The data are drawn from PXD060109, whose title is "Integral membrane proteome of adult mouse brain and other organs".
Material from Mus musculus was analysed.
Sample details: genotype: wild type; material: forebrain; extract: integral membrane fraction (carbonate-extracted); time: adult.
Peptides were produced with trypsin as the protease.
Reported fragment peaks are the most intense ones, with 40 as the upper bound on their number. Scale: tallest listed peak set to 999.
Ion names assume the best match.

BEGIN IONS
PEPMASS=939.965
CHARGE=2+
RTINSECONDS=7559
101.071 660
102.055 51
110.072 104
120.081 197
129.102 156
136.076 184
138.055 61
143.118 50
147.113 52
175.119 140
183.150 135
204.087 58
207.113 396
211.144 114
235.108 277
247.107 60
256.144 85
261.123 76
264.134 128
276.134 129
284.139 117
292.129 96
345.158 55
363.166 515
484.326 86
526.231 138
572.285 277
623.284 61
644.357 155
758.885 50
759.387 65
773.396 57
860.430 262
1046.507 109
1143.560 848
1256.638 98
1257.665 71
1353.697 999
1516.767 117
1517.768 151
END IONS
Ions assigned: 175.119 [y1 +R], 484.326 [y4 +PVI], 644.357 [y5 +C(+57.02)], 773.396 [y6 +E], 860.430 [y7 +S], 1046.507 [y8 +W], 1143.560 [y9 +P], 572.285 [y9++], 1256.638 [y10 +L], 1353.697 [y11 +P], 1516.767 [y12 +Y], 758.885 [y12++], 235.108 [b2 +SF], 363.166 [b3 +Q], 526.231 [b4 +Y], 623.284 [b5 +P], 345.158 [b3-H2O], 207.113 [a2], 183.150 [internal PL-CO], 211.144 [internal PL], 256.144 [internal PW-CO], 261.123 [internal YP], 264.134 [internal QY-CO], 276.134 [internal FQ], 284.139 [internal PW], 292.129 [internal QY], 101.071 [immonium Q], 102.055 [immonium E], 120.081 [immonium F], 136.076 [immonium Y], 759.387 [y12++ M+1], 1517.768 [y12 M+1]
Proposed sequence: SFQYPLPWSEC(+57.02)PVIR
Reliability: confident
Monoisotopic mass: 1877.9134 Da
Intensity explained: 92%
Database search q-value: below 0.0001
Order taken from the database: S1-F2, P12-I14